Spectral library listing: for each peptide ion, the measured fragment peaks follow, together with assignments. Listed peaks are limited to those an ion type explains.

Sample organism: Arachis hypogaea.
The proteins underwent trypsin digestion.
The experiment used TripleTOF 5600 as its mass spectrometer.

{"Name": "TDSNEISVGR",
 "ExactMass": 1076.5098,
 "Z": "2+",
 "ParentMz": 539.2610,
 "mzs": [158.095, 175.120, 189.087, 202.083, 215.116, 217.080, 232.141, 244.094, 286.102, 304.114, 314.184, 331.204, 400.146, 401.218, 418.241, 530.176, 531.328, 547.207, 642.364, 660.367, 757.392, 774.404, 844.418, 861.441, 976.465],
 "intensities": [13, 31, 26, 17, 14, 49, 34, 14, 7, 11, 7, 18, 9, 8, 92, 8, 100, 15, 15, 61, 9, 35, 7, 66, 9],
 "label": ["y1-NH3", "y1", "a2", "SN internal", "y2-NH3", "b2", "y2", "NE internal", "b3-H2O", "b3", "y3-NH3", "y3", "b4-H2O", "y4-NH3", "y4", "b5-NH3", "y5", "b5", "y6-H2O", "y6", "y7-NH3", "y7", "y8-NH3", "y8", "y9"]}
Probability correct: 99%

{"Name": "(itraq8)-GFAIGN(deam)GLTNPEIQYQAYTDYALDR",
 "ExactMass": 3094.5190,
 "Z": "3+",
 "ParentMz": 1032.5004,
 "mzs": [175.121, 199.110, 227.103, 286.141, 474.272, 509.300, 552.345, 580.338, 637.342, 693.415, 750.433, 853.417, 865.484, 1016.475, 1035.568, 1087.515, 1118.602, 1136.610, 1215.569, 1250.659, 1378.626, 2063.058],
 "intensities": [61, 18, 55, 20, 28, 33, 19, 100, 61, 78, 18, 24, 44, 35, 61, 44, 22, 22, 28, 70, 49, 29],
 "label": ["y1", "PE-CO internal", "PE internal", "IGN(deam) internal", "y4", "b2", "a3", "b3", "y5", "b4", "b5", "y7", "b6", "y8", "b8", "y9", "b9-H2O", "b9", "y10", "b10", "y11", "b17-NH3"]}
Probability correct: 99%

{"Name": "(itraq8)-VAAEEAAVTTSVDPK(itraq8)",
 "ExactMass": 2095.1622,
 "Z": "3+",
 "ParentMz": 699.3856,
 "mzs": [102.055, 376.287, 404.278, 451.321, 475.319, 546.348, 548.370, 663.406, 675.401, 762.472, 804.433, 875.474, 946.515, 950.542, 1045.580],
 "intensities": [13, 7, 100, 44, 47, 27, 14, 18, 12, 12, 88, 38, 16, 8, 24],
 "label": ["imm E", "a1", "b1", "y1", "b2", "b3", "y2", "y3", "b4", "y4", "b5", "b6", "b7", "y6", "b8"]}
Probability correct: 99%